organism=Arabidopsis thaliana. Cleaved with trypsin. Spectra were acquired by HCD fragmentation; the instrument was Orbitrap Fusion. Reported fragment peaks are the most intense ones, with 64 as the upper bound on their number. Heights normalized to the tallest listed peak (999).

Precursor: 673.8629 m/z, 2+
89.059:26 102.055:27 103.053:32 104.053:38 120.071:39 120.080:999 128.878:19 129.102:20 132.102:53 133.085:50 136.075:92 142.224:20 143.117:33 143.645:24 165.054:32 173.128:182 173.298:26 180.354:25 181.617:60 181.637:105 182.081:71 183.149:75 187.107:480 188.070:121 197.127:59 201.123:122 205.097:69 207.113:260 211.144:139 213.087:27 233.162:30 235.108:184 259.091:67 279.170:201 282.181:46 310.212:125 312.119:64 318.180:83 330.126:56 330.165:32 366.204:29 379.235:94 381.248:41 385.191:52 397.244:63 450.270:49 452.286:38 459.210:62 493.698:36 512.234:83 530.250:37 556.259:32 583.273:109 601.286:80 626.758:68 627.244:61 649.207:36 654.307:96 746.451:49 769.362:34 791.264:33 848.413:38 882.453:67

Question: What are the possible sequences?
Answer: SLEEAAAPLVSFL - 99%

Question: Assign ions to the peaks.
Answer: 120.080 is immonium F, 187.107 is internal VS, 207.113 is internal SF-CO, 279.170 is y2, 235.108 is internal SF, 173.128 is a2, 211.144 is internal PL, 310.212 is internal PLV, 201.123 is b2, 583.273 is b6-H2O, 654.307 is b7-H2O, 512.234 is b5-H2O, 601.286 is b6, 183.149 is internal PL-CO, 259.091 is internal EE, 882.453 is b9, 397.244 is internal PLVS, 459.210 is b4, 132.102 is y1, 746.451 is y7, 282.181 is internal APL, 381.248 is internal APLV, 530.250 is b5, 769.362 is b8, 330.165 is b3, 366.204 is y3, 102.055 is immonium E